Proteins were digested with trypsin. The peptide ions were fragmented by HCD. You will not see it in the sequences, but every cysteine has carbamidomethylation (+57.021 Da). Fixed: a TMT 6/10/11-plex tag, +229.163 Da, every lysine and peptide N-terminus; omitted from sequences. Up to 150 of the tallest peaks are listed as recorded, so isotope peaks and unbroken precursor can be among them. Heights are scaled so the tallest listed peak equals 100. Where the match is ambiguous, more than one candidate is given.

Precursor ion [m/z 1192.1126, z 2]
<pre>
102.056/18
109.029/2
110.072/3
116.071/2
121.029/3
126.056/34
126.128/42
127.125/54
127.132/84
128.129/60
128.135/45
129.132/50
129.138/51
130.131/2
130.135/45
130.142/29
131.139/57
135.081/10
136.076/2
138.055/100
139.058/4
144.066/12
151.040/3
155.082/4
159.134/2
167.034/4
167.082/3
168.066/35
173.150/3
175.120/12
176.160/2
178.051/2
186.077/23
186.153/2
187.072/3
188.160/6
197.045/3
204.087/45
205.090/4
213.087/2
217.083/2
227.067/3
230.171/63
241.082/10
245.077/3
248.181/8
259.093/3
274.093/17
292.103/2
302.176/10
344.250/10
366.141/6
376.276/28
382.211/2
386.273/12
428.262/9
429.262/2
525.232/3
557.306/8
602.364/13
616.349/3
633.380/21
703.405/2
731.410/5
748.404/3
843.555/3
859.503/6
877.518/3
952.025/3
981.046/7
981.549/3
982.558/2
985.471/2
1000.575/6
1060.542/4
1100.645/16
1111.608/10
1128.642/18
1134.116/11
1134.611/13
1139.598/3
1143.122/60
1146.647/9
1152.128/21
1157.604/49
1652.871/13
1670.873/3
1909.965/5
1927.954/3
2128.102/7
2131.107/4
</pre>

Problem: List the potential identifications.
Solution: RFS(+79.97)EGVLQPPSQDQEK, secure

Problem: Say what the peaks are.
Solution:
376.276: y1
633.380: y3
748.404: y4
1060.542: y7
1157.604: y8
386.273: b1
985.471: b6
616.349: y3-NH3
1139.598: y8-H2O
602.364: b3-H3PO4
731.410: b4-H3PO4
1000.575: b7-H3PO4
1128.642: b8-H3PO4
1652.871: b13-H3PO4
1909.965: b15-H3PO4
1143.122: precursor-H3PO4(2+)
525.232: internal PPSQD
102.056: immonium E
230.171: intact tag
126.128: reporter
127.125: reporter
127.132: reporter
128.129: reporter
128.135: reporter
129.132: reporter
129.138: reporter
130.131: reporter
130.135: reporter
130.142: reporter
131.139: reporter